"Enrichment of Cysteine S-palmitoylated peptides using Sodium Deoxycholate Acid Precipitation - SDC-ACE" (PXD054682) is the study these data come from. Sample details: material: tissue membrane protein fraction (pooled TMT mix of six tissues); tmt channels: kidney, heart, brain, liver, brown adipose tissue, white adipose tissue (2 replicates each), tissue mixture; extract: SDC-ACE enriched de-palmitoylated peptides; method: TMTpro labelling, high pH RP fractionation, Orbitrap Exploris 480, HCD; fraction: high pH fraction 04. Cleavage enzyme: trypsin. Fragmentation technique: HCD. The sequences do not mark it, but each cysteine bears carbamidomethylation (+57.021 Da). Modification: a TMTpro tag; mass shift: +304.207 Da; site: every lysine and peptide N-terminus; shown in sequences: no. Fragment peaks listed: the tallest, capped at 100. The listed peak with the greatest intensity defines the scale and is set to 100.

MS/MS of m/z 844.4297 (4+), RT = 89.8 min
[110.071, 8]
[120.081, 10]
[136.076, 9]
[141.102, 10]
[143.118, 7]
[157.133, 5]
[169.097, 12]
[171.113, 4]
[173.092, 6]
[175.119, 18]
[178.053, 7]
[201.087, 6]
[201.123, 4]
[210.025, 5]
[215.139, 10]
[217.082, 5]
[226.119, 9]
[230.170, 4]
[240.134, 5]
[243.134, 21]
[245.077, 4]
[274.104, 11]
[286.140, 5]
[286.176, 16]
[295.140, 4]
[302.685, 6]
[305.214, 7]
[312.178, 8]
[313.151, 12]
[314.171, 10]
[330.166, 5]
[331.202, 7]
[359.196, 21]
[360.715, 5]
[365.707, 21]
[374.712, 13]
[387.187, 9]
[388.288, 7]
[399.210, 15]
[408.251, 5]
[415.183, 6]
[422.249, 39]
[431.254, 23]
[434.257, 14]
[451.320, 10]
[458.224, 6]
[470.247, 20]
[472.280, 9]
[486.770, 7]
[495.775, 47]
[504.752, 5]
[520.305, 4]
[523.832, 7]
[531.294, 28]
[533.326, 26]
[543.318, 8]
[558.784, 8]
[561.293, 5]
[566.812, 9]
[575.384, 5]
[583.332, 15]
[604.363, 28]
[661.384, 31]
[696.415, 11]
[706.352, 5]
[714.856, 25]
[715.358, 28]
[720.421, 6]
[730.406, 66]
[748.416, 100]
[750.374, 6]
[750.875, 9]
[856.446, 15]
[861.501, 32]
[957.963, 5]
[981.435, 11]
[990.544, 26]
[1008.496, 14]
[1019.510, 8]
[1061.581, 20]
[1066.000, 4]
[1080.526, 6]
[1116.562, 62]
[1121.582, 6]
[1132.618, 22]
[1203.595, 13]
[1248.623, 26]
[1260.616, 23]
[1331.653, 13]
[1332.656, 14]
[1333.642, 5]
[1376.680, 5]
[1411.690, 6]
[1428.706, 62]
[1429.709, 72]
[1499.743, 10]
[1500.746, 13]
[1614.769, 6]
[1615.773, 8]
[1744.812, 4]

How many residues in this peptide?
Its length is 30 residues.

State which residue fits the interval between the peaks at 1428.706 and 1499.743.
The spacing of 71.037 matches alanine (A), whose residue mass is 71.037.

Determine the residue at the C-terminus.
That is arginine (R).

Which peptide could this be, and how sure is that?
1. EVAGSLEAALTDGLEDAPAGSPYCLLASHR, confident, 99%

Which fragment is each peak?
* 110.07 = imm(H)
* 136.08 = imm(Y)
* 141.10 = int. AP-CO
* 143.12 = int. VA-CO
* 169.10 = int. AP
* 171.11 = int. VA
* 173.09 = int. EA-CO
* 175.12 = y(1)
* 201.09 = int. EA
* 201.12 = int. SL
* 215.14 = int. LT
* 217.08 = int. TD
* 226.12 = int. PAG
* 240.13 = int. APA
* 243.13 = int. LE
* 245.08 = int. ED
* 274.10 = int. TDG
* 286.14 = int. DGL
* 286.18 = int. ALT
* 305.21 = whole tag
* 312.18 = y(2)
* 313.15 = int. PAGS
* 314.17 = int. LEA
* 330.17 = int. SLE
* 387.19 = int. GSLE
* 399.21 = y(3)
* 415.18 = int. DGLE
* 434.26 = b(1)
* 470.25 = y(4)
* 533.33 = b(2)
* 558.78 = y(9)^2
* 583.33 = y(5)
* 604.36 = b(3)
* 661.38 = b(4)
* 696.42 = y(6)
* 714.86 = y(13)^2
* 715.36 = y(13)^2 13C
* 720.42 = a(5)
* 730.41 = b(5)-H2O
* 748.42 = b(5)
* 750.37 = y(14)^2
* 750.88 = y(14)^2 13C
* 856.45 = y(7)
* 861.50 = b(6)
* 990.54 = b(7)
* 1019.51 = y(8)
* 1061.58 = b(8)
* 1116.56 = y(9)
* 1132.62 = b(9)
* 1203.60 = y(10)
* 1260.62 = y(11)
* 1331.65 = y(12)
* 1332.66 = y(12) 13C
* 1411.69 = y(13)-NH3
* 1428.71 = y(13)
* 1429.71 = y(13) 13C
* 1499.74 = y(14)
* 1500.75 = y(14) 13C
* 1614.77 = y(15)
* 1615.77 = y(15) 13C

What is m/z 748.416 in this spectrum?
The annotation at m/z 748.416 is b(5), which stands for the first 5 residues (EVAGS), charge 1+.

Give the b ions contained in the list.
b1, b2, b3, b4, b5, b6, b7, b8 and b9.